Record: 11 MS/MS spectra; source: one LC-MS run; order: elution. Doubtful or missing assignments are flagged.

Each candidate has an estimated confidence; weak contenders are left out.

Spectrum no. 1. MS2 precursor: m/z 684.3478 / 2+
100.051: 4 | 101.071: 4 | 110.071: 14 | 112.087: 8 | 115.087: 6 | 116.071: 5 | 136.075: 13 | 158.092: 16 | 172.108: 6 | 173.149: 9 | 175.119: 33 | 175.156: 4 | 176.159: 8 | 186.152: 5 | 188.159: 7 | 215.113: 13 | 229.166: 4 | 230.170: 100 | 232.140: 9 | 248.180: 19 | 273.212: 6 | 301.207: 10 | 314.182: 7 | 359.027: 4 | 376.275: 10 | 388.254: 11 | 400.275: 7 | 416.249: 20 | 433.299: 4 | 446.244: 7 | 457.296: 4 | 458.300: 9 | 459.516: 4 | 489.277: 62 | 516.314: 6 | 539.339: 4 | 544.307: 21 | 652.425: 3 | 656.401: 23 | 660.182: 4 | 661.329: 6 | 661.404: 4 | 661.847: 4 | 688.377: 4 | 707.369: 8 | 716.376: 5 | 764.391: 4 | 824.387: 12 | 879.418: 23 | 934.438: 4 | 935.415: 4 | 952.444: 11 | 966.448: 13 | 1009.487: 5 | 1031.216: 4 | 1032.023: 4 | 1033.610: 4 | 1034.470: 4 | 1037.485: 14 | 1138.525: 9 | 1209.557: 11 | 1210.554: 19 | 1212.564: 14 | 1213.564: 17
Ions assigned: {"175.119": "y1 +R", "232.140": "y2 +G", "489.277": "y5 +SAV", "661.329": "y7 +GD", "824.387": "y8 +Y", "952.444": "y9 +Q", "416.249": "b1 +[+229.1629]-W", "544.307": "b2 +Q", "707.369": "b3 +Y", "764.391": "b4 +G", "879.418": "b5 +D", "966.448": "b6 +S", "1037.485": "b7 +A", "158.092": "y1-NH3", "215.113": "y2-NH3", "314.182": "y3-NH3", "934.438": "y9-H2O", "935.415": "y9-NH3", "388.254": "a1", "516.314": "a2", "1009.487": "a7", "101.071": "imm(Q)", "112.087": "imm(R-NH3)", "136.075": "imm(Y)", "230.170": "whole tag"}
Candidate peptides: {"[+229.1629]-WQYGDSAVGR": "99%"}

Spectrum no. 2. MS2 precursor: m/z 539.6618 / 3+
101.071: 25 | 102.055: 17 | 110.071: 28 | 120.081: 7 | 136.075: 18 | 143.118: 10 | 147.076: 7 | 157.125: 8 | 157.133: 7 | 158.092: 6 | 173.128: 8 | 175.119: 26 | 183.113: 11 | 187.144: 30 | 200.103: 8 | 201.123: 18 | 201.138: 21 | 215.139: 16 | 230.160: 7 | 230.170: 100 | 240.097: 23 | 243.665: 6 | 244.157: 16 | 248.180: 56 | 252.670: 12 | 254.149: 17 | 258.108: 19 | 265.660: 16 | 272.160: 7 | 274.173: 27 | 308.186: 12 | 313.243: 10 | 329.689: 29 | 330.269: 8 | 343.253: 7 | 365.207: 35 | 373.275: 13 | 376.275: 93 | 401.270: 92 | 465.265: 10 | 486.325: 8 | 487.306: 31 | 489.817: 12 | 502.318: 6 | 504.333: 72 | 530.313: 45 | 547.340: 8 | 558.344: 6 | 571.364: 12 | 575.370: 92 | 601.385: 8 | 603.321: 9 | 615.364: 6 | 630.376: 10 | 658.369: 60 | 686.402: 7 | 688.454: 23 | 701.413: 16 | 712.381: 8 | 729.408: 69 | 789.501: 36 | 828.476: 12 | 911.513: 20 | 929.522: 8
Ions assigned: {"376.275": "y1 +K[+229.1629]", "504.333": "y2 +Q", "252.670": "y2^2+", "688.454": "y4 +AL", "789.501": "y5 +T", "828.476": "b5", "929.522": "b6 +T", "465.265": "b6^2+", "486.325": "y2-H2O", "487.306": "y2-NH3", "244.157": "y2-NH3^2+", "911.513": "b6-H2O", "101.071": "imm(Q)", "102.055": "imm(E)", "230.170": "whole tag"}
Candidate peptides: {"[+229.1629]-RAELETALQK[+229.1629]": "75%", "[+229.1629]-RAELETLAQK[+229.1629]": "10%"}
Two adjacent residues could be the other way round.

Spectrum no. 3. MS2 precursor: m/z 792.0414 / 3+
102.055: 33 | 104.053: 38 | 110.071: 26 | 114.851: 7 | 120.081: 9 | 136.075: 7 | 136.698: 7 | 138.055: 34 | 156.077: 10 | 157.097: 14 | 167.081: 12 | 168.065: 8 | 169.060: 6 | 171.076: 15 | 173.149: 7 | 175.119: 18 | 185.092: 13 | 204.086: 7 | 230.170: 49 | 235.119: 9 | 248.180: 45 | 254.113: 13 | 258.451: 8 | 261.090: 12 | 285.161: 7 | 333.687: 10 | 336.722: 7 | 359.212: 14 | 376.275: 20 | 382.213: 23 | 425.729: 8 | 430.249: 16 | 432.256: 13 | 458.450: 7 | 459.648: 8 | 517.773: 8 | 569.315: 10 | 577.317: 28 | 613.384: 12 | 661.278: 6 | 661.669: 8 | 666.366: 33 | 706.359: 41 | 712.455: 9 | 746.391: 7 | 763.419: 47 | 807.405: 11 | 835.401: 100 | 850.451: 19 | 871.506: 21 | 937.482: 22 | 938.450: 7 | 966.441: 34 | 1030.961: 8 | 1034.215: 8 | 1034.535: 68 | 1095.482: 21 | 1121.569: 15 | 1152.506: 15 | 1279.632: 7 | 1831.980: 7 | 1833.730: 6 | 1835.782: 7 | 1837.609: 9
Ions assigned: {"175.119": "y1 +R", "432.256": "y4 +SVA", "569.315": "y5 +H", "285.161": "y5^2+", "666.366": "y6 +P", "333.687": "y6^2+", "763.419": "y7 +P", "382.213": "y7^2+", "850.451": "y8 +S", "425.729": "y8^2+", "937.482": "y9 +S", "1034.535": "y10 +P", "517.773": "y10^2+", "1121.569": "y11 +S", "1279.632": "y13 +GT", "359.212": "b1 +[+229.1629]-E", "430.249": "b2 +A", "577.317": "b3 +F", "706.359": "b4 +E", "835.401": "b5 +E", "966.441": "b6 +M", "1095.482": "b7 +E", "1152.506": "b8 +G", "746.391": "y7-NH3", "807.405": "a5", "938.450": "a6", "157.097": "int. SP-CO", "167.081": "int. SP-H2O", "185.092": "int. SP", "235.119": "int. PH", "261.090": "int. EM", "102.055": "imm(E)", "104.053": "imm(M)", "110.071": "imm(H)", "120.081": "imm(F)", "230.170": "whole tag"}
Candidate peptides: {"[+229.1629]-EAFEEMEGTSPSSPPHSVAR": "99%"}

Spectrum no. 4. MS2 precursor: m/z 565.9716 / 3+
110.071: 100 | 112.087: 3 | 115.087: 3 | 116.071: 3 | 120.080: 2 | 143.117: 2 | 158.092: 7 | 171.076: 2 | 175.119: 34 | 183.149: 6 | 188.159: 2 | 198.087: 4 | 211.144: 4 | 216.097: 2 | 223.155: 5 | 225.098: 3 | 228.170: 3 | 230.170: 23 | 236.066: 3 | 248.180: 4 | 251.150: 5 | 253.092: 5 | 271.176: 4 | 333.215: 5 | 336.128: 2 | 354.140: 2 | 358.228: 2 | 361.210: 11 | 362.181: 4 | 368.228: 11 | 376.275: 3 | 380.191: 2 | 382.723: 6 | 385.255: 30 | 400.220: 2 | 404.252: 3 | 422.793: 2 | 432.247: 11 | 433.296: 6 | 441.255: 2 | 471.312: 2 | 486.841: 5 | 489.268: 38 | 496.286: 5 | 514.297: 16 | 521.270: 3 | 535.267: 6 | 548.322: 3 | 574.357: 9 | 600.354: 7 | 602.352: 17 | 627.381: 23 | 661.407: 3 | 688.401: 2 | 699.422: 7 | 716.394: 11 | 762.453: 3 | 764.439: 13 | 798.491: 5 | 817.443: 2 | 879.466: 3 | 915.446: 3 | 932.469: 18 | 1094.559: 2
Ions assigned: {"175.119": "y1 +R", "385.255": "y3 +PL", "514.297": "y4 +E", "627.381": "y5 +L", "764.439": "y6 +H", "382.723": "y6^2+", "879.466": "y7 +D", "1094.559": "y9 +NT", "361.210": "b1 +[+229.1629]-M", "432.247": "b2 +A", "489.268": "b3 +G", "602.352": "b4 +I", "716.394": "b5 +N", "817.443": "b6 +T", "932.469": "b7 +D", "535.267": "b8^2+ +H", "158.092": "y1-NH3", "271.176": "y2-NH3", "368.228": "y3-NH3", "496.286": "y4-H2O", "915.446": "b7-NH3", "333.215": "a1", "404.252": "a2", "574.357": "a4", "688.401": "a5", "183.149": "int. PL-CO", "198.087": "int. NT-H2O", "211.144": "int. PL", "216.097": "int. NT", "223.155": "int. HL-CO", "225.098": "int. DH-CO", "251.150": "int. HL", "253.092": "int. DH", "336.128": "int. TDH-H2O", "354.140": "int. TDH", "362.181": "int. HLE-H2O", "380.191": "int. HLE", "110.071": "imm(H)", "112.087": "imm(R-NH3)", "230.170": "whole tag"}
Candidate peptides: {"[+229.1629]-MAGINTDHLEPLR": "99%"}
Likely also present: [+229.1629]-QLEVVHTLDGK[+229.1629]/3 at m/z 566.34, with y1 376.275, y2 433.296, b2 471.312, y3 548.322, b3 600.354, y4 661.407, b4 699.422, y5 762.453, b5 798.491

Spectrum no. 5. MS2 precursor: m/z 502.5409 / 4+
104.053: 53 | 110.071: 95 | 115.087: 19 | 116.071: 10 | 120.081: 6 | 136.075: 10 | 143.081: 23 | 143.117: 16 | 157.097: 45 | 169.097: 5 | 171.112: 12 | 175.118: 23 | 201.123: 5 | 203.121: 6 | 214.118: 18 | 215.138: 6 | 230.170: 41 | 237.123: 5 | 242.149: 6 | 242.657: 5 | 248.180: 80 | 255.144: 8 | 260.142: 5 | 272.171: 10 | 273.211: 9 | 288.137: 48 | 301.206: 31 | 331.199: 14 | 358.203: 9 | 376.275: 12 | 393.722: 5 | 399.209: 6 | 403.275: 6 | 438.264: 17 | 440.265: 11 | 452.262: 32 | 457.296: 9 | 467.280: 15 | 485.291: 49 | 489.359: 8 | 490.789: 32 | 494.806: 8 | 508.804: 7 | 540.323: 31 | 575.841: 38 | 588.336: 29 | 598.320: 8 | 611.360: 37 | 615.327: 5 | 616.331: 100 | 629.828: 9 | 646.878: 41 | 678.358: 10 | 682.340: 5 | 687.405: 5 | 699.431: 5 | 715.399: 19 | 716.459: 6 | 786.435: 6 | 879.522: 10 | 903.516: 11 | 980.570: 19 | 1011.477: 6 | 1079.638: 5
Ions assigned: {"175.118": "y1 +R", "272.171": "y2 +P", "716.459": "y4 +SK[+229.1629]", "879.522": "y5 +Y", "440.265": "y5^2+", "980.570": "y6 +T", "490.789": "y6^2+", "1079.638": "y7 +V", "540.323": "y7^2+", "575.841": "y8^2+ +A", "611.360": "y9^2+ +A", "646.878": "y10^2+ +A", "301.206": "b1 +[+229.1629]-A", "485.291": "b3 +PS", "616.331": "b4 +M", "715.399": "b5 +V", "786.435": "b6 +A", "255.144": "y2-NH3", "699.431": "y4-NH3", "687.405": "y11-H2O^2+", "467.280": "b3-H2O", "598.320": "b4-H2O", "273.211": "a1", "457.296": "a3", "588.336": "a4", "115.087": "int. AA-CO", "143.081": "int. AA", "143.117": "int. VA-CO", "171.112": "int. VA", "201.123": "int. VT", "214.118": "int. AAA", "242.149": "int. VAA", "104.053": "imm(M)", "136.075": "imm(Y)", "230.170": "whole tag"}
Candidate peptides: {"[+229.1629]-APSMVAAAVTYSK[+229.1629]PR": "99%"}

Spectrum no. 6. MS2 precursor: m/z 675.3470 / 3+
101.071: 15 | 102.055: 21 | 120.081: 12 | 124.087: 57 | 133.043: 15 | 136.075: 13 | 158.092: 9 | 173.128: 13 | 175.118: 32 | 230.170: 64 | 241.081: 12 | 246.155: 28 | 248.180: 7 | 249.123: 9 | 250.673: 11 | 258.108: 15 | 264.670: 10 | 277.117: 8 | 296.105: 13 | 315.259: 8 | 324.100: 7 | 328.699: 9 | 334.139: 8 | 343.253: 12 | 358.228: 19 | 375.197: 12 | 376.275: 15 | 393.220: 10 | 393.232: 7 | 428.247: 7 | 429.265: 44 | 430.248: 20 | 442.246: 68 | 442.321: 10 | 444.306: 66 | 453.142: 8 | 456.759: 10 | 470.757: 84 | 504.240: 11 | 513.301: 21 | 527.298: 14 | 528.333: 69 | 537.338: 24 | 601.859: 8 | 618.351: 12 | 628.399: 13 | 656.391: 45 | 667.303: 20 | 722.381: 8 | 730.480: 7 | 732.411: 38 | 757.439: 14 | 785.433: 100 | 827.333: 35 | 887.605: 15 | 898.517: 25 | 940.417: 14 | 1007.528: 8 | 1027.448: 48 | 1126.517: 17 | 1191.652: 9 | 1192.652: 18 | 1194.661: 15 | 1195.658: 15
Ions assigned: {"175.118": "y1 +R", "246.155": "y2 +A", "375.197": "y3 +E", "504.240": "y4 +E", "667.303": "y5 +Y", "827.333": "y6 +C[+57.0215]", "940.417": "y7 +L", "1027.448": "y8 +S", "1126.517": "y9 +V", "358.228": "b1 +[+229.1629]-Q", "429.265": "b2 +A", "528.333": "b3 +V", "656.391": "b4 +Q", "785.433": "b5 +E", "898.517": "b6 +L", "158.092": "y1-NH3", "628.399": "a4", "757.439": "a5", "453.142": "int. C[+57.0215]YE", "101.071": "imm(Q)", "102.055": "imm(E)", "133.043": "imm(C(cam))", "136.075": "imm(Y)", "230.170": "whole tag"}
Candidate peptides: {"[+229.1629]-QAVQELVSLC[+57.0215]YEEAR": "99%"}

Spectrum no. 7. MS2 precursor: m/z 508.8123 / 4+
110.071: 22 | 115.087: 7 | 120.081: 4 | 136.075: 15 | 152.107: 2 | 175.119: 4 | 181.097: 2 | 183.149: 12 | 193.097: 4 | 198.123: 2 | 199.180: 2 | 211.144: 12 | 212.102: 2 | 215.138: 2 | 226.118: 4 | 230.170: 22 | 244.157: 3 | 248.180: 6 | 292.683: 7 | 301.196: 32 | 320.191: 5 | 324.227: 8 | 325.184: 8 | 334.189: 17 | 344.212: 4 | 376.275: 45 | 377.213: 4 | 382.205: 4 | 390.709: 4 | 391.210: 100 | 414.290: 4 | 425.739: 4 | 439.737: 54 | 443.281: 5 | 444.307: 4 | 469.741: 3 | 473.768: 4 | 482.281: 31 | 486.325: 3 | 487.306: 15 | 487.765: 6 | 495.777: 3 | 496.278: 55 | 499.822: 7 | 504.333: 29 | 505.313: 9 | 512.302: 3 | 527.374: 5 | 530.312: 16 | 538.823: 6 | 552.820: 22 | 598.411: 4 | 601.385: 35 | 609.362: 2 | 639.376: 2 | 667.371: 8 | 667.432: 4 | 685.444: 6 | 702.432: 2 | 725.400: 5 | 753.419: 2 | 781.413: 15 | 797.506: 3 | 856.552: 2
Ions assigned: {"376.275": "y1 +K[+229.1629]", "504.333": "y2 +Q", "601.385": "y3 +P", "301.196": "y3^2+", "702.432": "y4 +T", "344.212": "b1 +[+229.1629]-N", "443.281": "b2 +V", "530.312": "b3 +S", "667.371": "b4 +H", "334.189": "b4^2+", "781.413": "b5 +N", "391.210": "b5^2+", "439.737": "b6^2+ +P", "496.278": "b7^2+ +L", "552.820": "b8^2+ +L", "609.362": "b9^2+ +L", "486.325": "y2-H2O", "487.306": "y2-NH3", "244.157": "y2-NH3^2+", "292.683": "y3-NH3^2+", "797.506": "y5-H2O", "512.302": "b3-H2O", "325.184": "b4-H2O^2+", "382.205": "b5-H2O^2+", "487.765": "b7-NH3^2+", "639.376": "a4", "753.419": "a5", "183.149": "int. PL-CO", "198.123": "int. PQ-CO", "211.144": "int. PL", "212.102": "int. NP", "215.138": "int. LT", "226.118": "int. PQ", "324.227": "int. PLL", "110.071": "imm(H)", "230.170": "whole tag"}
Candidate peptides: {"[+229.1629]-NVSHNPLLLLTPQK[+229.1629]": "99%"}

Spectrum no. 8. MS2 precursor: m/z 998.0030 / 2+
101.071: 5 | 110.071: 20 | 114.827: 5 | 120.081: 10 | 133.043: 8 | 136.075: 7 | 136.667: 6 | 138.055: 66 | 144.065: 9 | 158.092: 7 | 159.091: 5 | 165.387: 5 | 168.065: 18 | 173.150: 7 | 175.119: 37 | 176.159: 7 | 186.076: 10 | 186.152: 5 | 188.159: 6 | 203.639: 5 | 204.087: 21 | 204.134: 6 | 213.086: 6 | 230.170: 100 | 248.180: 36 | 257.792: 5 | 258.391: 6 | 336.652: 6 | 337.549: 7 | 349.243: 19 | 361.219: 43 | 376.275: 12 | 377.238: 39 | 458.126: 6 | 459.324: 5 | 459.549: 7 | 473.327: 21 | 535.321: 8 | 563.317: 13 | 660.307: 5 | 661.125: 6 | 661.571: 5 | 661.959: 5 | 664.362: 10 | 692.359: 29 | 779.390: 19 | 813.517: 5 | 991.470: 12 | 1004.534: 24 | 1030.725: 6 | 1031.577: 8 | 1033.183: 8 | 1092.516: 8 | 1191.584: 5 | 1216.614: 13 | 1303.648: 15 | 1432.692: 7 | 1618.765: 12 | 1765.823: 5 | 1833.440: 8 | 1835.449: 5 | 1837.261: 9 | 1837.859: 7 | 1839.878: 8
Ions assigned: {"175.119": "y1 +R", "361.219": "y3 +SV", "1004.534": "y9", "1216.614": "y11 +PD", "1303.648": "y12 +S", "1432.692": "y13 +E", "1618.765": "y14 +W", "377.238": "b1 +[+229.1629]-F", "563.317": "b2 +W", "692.359": "b3 +E", "779.390": "b4 +S", "991.470": "b6 +PD", "1092.516": "b7 +T", "1191.584": "b8 +V", "158.092": "y1-NH3", "349.243": "a1", "535.321": "a2", "664.362": "a3", "101.071": "imm(Q)", "120.081": "imm(F)", "159.091": "imm(W)", "230.170": "whole tag"}
Candidate peptides: {"[+229.1629]-FWESPDTVSQLDSVR": "99%"}

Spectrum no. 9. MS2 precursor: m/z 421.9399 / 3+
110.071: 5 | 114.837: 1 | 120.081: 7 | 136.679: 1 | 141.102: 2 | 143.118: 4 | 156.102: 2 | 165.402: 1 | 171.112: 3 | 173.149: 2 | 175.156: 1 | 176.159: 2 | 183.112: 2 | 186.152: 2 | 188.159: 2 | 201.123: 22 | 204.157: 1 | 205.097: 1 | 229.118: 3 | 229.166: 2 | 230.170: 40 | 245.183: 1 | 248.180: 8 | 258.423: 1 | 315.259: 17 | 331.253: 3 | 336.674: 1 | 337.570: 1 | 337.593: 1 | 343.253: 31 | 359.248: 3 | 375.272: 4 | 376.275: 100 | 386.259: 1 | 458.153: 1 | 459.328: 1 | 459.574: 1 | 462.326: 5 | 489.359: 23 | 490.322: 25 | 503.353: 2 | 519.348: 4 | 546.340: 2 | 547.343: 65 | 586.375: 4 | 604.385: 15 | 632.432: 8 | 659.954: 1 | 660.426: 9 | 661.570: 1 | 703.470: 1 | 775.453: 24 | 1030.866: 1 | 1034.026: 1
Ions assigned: {"376.275": "y1 +K[+229.1629]", "489.359": "y2 +I", "245.183": "y2^2+", "604.385": "y3 +D", "343.253": "b1 +[+229.1629]-L", "490.322": "b2 +F", "547.343": "b3 +G", "660.426": "b4 +L", "775.453": "b5 +D", "359.248": "y1-NH3", "586.375": "y3-H2O", "315.259": "a1", "462.326": "a2", "519.348": "a3", "632.432": "a4", "143.118": "int. GL-CO", "171.112": "int. GL", "201.123": "int. LD-CO", "205.097": "int. FG", "229.118": "int. LD", "120.081": "imm(F)", "230.170": "whole tag"}
Candidate peptides: {"[+229.1629]-LFGLDIK[+229.1629]": "50%", "[+229.1629]-IFGLDLK[+229.1629]": "50%"}
I/L variants: identical fragment masses.

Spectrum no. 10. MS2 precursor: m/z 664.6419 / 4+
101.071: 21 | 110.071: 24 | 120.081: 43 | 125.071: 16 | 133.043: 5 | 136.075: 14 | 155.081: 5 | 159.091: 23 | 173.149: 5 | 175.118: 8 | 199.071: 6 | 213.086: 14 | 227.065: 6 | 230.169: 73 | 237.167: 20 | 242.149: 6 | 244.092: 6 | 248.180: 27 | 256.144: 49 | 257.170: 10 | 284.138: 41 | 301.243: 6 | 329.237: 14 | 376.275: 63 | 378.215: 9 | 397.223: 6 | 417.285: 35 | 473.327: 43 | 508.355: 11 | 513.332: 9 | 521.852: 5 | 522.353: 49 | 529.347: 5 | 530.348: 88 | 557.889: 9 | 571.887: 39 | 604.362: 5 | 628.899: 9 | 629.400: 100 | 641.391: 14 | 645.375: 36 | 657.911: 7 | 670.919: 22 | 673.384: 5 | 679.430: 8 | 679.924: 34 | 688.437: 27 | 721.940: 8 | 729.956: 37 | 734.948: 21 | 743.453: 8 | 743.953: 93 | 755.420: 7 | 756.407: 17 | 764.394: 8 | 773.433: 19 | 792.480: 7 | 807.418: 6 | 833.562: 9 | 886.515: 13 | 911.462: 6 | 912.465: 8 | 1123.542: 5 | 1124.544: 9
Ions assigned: {"376.275": "y1 +K[+229.1629]", "473.327": "y2 +P", "237.167": "y2^2+", "530.348": "y3 +G", "645.375": "y4 +D", "773.433": "y5 +Q", "886.515": "y6 +L", "329.237": "b1 +[+229.1629]-V", "833.562": "b3 +FK[+229.1629]", "417.285": "b3^2+", "522.353": "b5^2+ +PL", "571.887": "b6^2+ +V", "629.400": "b7^2+ +D", "679.924": "b8^2+ +T", "743.953": "b9^2+ +Q", "792.480": "b10^2+ +P", "755.420": "y5-H2O", "756.407": "y5-NH3", "378.215": "y5-H2O^2+", "670.919": "b8-H2O^2+", "734.948": "b9-H2O^2+", "301.243": "a1", "155.081": "int. GP", "242.149": "int. LQ", "244.092": "int. QD", "256.144": "int. PW-CO", "284.138": "int. PW", "397.223": "int. PWL", "101.071": "imm(Q)", "120.081": "imm(F)", "159.091": "imm(W)", "230.169": "whole tag"}
Candidate peptides: {"[+229.1629]-VFK[+229.1629]PLVDTQPWLQDGPK[+229.1629]": "99%"}
Likely also present: [+229.1629]-GFLGC[+57.0215]FPDIIGAHK[+229.1629]/3 at m/z 664.04, with y2 513.332, b4 604.362, y4 641.391, b5 764.394, b6 911.462, b8 1123.542

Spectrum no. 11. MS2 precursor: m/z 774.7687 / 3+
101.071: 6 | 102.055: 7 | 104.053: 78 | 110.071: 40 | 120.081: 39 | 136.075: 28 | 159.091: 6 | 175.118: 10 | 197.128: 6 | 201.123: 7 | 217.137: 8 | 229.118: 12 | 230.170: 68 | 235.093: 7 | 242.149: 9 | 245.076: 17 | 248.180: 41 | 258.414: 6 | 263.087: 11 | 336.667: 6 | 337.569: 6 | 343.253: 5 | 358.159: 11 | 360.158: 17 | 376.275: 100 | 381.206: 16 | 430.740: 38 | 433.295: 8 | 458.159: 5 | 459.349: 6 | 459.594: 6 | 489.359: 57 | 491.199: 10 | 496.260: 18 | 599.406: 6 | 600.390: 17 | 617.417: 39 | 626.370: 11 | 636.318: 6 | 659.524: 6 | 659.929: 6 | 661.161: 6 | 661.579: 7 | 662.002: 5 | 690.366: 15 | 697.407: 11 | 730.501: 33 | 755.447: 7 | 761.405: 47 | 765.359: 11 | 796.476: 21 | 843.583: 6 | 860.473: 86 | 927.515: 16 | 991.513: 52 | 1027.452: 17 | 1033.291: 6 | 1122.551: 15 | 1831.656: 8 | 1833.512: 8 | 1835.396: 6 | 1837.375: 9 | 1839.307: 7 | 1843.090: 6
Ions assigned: {"376.275": "y1 +K[+229.1629]", "489.359": "y2 +L", "617.417": "y3 +Q", "730.501": "y4 +L", "843.583": "y5 +L", "690.366": "b4", "761.405": "b5 +A", "860.473": "b6 +V", "991.513": "b7 +M", "1122.551": "b8 +M", "599.406": "y3-H2O", "600.390": "y3-NH3", "626.370": "b4-CH4SO", "697.407": "b5-CH4SO", "796.476": "b6-CH4SO", "927.515": "b7-CH4SO", "201.123": "int. LD-CO", "229.118": "int. LD", "235.093": "int. MM-CO", "242.149": "int. LQ", "245.076": "int. DE", "263.087": "int. MM", "358.159": "int. LDE", "360.158": "int. MLD", "491.199": "int. MMLD", "101.071": "imm(Q)", "102.055": "imm(E)", "104.053": "imm(M)", "230.170": "whole tag"}
Candidate peptides: {"[+229.1629]-M[+15.9949]VVDAVMMLDELLQLK[+229.1629]": "99%"}

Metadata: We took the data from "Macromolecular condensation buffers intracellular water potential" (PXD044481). The material is from Mus musculus. Experimental condition: material: primary lung fibroblasts; tmt channels: control, hypoosmotic, hyperosmotic, low temperature, high temperature (duplicates) mixed in one run. The protease used was trypsin. Mass spectrometer: Q Exactive. Fragmentation method: HCD.